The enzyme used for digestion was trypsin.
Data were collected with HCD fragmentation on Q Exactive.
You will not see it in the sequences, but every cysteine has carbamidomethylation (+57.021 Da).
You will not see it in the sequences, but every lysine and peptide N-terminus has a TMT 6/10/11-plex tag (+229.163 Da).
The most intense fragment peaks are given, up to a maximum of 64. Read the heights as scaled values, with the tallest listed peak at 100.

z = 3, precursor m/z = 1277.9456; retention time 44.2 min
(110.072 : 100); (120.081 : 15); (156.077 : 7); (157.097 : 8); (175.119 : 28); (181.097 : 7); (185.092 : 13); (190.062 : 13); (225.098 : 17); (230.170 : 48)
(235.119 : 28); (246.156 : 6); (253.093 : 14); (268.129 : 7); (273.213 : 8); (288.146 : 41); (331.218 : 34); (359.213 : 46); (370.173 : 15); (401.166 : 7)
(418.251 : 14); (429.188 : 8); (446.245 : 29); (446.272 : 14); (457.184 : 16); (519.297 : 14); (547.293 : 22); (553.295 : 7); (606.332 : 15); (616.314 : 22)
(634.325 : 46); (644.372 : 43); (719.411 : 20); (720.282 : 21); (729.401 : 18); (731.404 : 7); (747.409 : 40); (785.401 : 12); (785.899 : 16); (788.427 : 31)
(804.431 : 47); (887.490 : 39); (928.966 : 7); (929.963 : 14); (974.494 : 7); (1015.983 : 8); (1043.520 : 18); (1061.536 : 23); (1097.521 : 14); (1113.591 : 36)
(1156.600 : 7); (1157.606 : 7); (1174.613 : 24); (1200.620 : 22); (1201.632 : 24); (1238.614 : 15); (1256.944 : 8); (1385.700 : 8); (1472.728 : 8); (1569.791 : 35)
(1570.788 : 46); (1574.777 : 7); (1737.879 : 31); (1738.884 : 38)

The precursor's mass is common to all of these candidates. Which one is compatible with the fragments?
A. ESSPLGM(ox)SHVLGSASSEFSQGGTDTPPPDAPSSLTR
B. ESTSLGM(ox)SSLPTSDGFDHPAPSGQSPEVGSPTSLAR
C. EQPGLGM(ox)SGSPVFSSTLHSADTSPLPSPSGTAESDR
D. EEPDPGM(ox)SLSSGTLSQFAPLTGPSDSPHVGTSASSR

Option B, ESTSLGM(ox)SSLPTSDGFDHPAPSGQSPEVGSPTSLAR. How many b and y ions does each candidate match? 5 for A, 22 for B, 3 for C and 2 for D.

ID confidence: 0.99
Fragment assignments: 175.119 [y1]; 246.156 [y2]; 446.272 [y4]; 644.372 [y6]; 731.404 [y7]; 788.427 [y8]; 887.490 [y9]; 1113.591 [y11]; 1200.620 [y12]; 1385.700 [y14]; 1472.728 [y15]; 1569.791 [y16]; 785.401 [y16²⁺]; 1737.879 [y18]; 1097.521 [y22²⁺]; 359.213 [b1]; 446.245 [b2]; 547.293 [b3]; 634.325 [b4]; 747.409 [b5]; 804.431 [b6]; 1238.614 [b10]; 928.966 [y19-H2O²⁺]; 616.314 [b4-H2O]; 729.401 [b5-H2O]; 974.494 [b8-CH4SO]; 1061.536 [b9-CH4SO]; 1174.613 [b10-CH4SO]; 1574.777 [b14-CH4SO]; 331.218 [a1]; 418.251 [a2]; 519.297 [a3]; 606.332 [a4]; 719.411 [a5]; 157.097 [int(VG)]; 185.092 [int(PS)]; 225.098 [int(DH-CO)]; 235.119 [int(HP)]; 253.093 [int(DH)]; 370.173 [int(PSGQ)]; 401.166 [int(PTSD)]; 457.184 [int(GFDH)]; 110.072 [Imm-H]; 120.081 [Imm-F]; 230.170 [whole tag]; 785.899 [y16²⁺ iso1]; 1201.632 [y12 iso1]; 1570.788 [y16 iso1]; 1738.884 [y18 iso1]